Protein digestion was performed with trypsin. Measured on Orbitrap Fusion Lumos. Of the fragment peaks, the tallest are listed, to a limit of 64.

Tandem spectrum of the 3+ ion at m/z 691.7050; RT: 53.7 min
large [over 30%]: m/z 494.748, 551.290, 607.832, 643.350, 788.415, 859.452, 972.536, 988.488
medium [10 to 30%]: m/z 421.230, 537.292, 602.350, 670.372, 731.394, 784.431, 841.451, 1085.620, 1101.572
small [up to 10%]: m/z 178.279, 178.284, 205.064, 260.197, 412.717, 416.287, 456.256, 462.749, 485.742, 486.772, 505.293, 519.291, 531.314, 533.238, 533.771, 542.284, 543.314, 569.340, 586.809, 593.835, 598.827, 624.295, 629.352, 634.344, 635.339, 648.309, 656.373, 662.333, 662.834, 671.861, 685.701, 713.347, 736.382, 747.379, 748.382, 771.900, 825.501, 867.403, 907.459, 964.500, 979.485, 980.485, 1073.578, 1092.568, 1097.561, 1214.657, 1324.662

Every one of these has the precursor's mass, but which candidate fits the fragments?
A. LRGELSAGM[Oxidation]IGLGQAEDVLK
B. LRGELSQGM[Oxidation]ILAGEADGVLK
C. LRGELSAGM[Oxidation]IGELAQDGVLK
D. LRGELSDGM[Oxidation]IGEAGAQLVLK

LRGELSQGM[Oxidation]ILAGEADGVLK, candidate B. b and y ions matched: 13 for A, 28 for B, 13 for C and 5 for D.

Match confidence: 99%
Identified fragments: {"int. GM[Oxidation]": 205.064, "y2": 260.197, "b8-NH3^2+": 412.717, "y4": 416.287, "b8^2+": 421.230, "b4": 456.256, "b9-H2O^2+": 485.742, "y10^2+": 486.772, "b9^2+": 494.748, "y5": 531.314, "b10-H2O^2+": 542.284, "y11^2+": 543.314, "b10^2+": 551.290, "b5": 569.340, "b11-H2O^2+": 598.827, "y6": 602.350, "b11^2+": 607.832, "b12-H2O^2+": 634.344, "b12^2+": 643.350, "b6": 656.373, "precursor-CH4SO^3+": 670.372, "b13^2+": 671.861, "precursor-H2O^3+": 685.701, "y7": 731.394, "b14^2+": 736.382, "b15^2+": 771.900, "b7": 784.431, "y8": 788.415, "b8": 841.451, "y9": 859.452, "b18^2+": 907.459, "y10": 972.536, "b9": 988.488, "a10": 1073.578, "y11": 1085.620, "b10": 1101.572, "b11": 1214.657}